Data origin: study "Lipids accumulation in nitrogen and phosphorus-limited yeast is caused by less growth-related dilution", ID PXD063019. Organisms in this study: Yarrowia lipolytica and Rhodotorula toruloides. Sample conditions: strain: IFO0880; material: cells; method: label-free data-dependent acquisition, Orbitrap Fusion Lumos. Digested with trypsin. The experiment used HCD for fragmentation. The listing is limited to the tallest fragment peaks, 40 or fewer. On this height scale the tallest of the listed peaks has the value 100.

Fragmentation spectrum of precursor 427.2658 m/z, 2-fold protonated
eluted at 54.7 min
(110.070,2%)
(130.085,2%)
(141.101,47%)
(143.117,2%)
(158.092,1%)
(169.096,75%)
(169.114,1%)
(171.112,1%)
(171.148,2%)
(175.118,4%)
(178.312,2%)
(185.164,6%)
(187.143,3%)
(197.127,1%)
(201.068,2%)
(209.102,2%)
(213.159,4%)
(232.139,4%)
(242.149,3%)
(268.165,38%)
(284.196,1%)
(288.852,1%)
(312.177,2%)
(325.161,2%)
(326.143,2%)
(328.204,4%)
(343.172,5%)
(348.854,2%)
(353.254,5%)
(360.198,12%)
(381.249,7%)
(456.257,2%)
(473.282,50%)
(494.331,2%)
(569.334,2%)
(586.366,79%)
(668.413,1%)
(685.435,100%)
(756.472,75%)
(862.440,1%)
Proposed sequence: PAVIIQGR
Posterior probability: 99%
Alternatives: none in contention
PTMs: none
Chemical formula: C38H68N12O10
Precursor mass error: -1.3 ppm
Share of listed intensity explained: 94%
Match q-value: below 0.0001
Observed mass: 852.517 Da
Termini: one end was not made by the enzyme
Residues whose order the peaks leave open: none
Ion assignments:
m/z 175.12: y1
m/z 232.14: y2
m/z 360.20: y3
m/z 473.28: y4
m/z 586.37: y5
m/z 685.44: y6
m/z 756.47: y7
m/z 169.10: b2
m/z 268.17: b3
m/z 381.25: b4
m/z 494.33: b5
m/z 158.09: y1-17
m/z 343.17: y3-17
m/z 456.26: y4-17
m/z 569.33: y5-17
m/z 668.41: y6-17
m/z 141.10: a2
m/z 353.25: a4
m/z 143.12: int. AV-28
m/z 171.11: int. AV
m/z 185.16: int. VI-28
m/z 213.16: int. VI
m/z 242.15: int. IQ
m/z 284.20: int. AVI